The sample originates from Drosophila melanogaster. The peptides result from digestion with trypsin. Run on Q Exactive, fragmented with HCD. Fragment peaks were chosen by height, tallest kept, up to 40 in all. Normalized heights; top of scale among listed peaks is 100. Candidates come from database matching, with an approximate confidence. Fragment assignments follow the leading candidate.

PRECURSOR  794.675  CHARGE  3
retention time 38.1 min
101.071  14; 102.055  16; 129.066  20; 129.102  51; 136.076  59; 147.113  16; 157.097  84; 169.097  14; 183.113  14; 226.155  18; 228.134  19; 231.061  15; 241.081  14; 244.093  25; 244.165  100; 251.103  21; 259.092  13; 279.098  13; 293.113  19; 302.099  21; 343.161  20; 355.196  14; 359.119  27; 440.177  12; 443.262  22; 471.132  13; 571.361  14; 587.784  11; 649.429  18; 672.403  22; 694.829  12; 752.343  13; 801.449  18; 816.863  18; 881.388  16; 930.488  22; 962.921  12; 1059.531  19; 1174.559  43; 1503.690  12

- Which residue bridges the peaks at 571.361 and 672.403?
  Observed 101.042, residue mass 101.048, matched to threonine (T).

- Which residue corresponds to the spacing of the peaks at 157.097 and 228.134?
  The step is 71.037; alanine (A) has residue mass 71.037 and matches it.

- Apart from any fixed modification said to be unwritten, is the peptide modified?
  The answer is no.

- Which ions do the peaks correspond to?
  y2 (244.165); b2 (157.097); imm(Y) (136.076); a2 (129.102); y10 (1174.559); internal-GADD (359.119); internal-GAD (244.093); y4 (443.262); y6 (672.403); y8 (930.488); internal-ADD (302.099); internal-DY-28 (251.103); internal-GA (129.066); b4 (343.161); internal-YE (293.113); y9 (1059.531); b3 (228.134); y14(2+) (816.863); y7 (801.449); y2-18 (226.155); y1 (147.113); y15(2+) (881.388); imm(E) (102.055); internal-DD (231.061); imm(Q) (101.071); y3-17 (355.196); internal-EE-18 (241.081); y5 (571.361); internal-EE (259.092); internal-DY (279.098); y13(2+) (752.343); y13 (1503.690); y16(2+) (962.921); b5-18 (440.177); y12(2+) (694.829); y10(2+) (587.784)

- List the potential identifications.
  * VGADDYEEDDVDEEETKAQPK [99%]

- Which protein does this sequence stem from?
  Translocation protein SEC62 (Trp1, Q9VL49), residues 373 to 393 (other genes whose proteins hold it: 1).

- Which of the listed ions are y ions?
  y1, y2, y4, y5, y6, y7, y8, y9, y10, y12, y13, y14, y15 and y16.